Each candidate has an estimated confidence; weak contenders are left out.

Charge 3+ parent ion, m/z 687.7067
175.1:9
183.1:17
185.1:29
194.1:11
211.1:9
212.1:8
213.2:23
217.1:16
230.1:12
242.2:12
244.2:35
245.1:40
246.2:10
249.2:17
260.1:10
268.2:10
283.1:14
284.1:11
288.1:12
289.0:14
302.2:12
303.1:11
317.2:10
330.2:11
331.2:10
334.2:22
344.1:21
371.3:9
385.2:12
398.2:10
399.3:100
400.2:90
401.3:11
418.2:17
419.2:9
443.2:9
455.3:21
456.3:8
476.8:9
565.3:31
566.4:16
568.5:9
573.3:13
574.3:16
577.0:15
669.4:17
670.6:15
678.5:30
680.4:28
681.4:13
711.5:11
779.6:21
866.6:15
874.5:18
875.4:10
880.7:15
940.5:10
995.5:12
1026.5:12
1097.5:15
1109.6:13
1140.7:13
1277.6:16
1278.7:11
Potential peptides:
#1 GK(+8)K(+8)PIEDPANDTVDFPK(+8)R(+10) | confident
Modified residues: a heavy SILAC label on K2, a heavy SILAC label on K3, a heavy SILAC label on K17 and a heavy SILAC label on R18; Molecular formula: C65[13C]24H143N15[15N]10O29; Monoisotopic mass: 2060.0992 Da; Cleavages seen: 10 of 17; Precursor neutral mass: 2060.098 Da
Peaks accounted for:
185.1 → y1
418.2 → y3
565.3 → y4
283.1 → y4²⁺
680.4 → y5
995.5 → y8
1109.6 → y9
1277.6 → y11
866.6 → y15²⁺
194.1 → b2
330.2 → b3
669.4 → b6
476.8 → b9²⁺
302.2 → a3
399.3 → a4
566.4 → y4 M+1
681.4 → y5 M+1
1278.7 → y11 M+1

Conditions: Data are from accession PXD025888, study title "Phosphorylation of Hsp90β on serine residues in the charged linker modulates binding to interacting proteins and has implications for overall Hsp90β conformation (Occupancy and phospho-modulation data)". Taxon: Homo sapiens. Instrument used: Orbitrap Fusion. Fragment masses are of low resolution, good to about 0.5 m/z.